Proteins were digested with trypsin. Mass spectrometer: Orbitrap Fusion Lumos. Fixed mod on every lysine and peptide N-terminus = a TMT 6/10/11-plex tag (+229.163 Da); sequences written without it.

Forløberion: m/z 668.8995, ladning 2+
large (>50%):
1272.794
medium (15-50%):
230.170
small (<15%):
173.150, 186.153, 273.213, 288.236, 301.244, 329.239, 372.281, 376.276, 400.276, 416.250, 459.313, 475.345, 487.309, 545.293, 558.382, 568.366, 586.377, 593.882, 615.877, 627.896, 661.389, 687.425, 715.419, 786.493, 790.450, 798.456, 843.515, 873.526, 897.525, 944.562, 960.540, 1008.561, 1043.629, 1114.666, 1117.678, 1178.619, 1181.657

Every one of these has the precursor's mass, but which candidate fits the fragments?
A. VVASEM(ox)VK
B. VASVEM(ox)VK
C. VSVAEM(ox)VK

The peptide is VASVEM(ox)VK (B). b and y ions matched: 6 for A, 8 for B and 6 for C.

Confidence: firm, 99%
Assignments:
230.17	cleaved tag
301.24	a(1)+
329.24	b(1)+
372.28	a(2)+
376.28	y(1)+
400.28	b(2)+
459.31	a(3)+
475.35	y(2)+
487.31	b(3)+
558.38	a(4)+
568.37	b(4)-H2O+
586.38	b(4)+
687.43	a(5)+
715.42	b(5)+
786.49	y(5)-CH4SO+
798.46	b(6)-CH4SO+
873.53	y(6)-CH4SO+
897.53	b(7)-CH4SO+
944.56	y(7)-CH4SO+
1008.56	y(7)+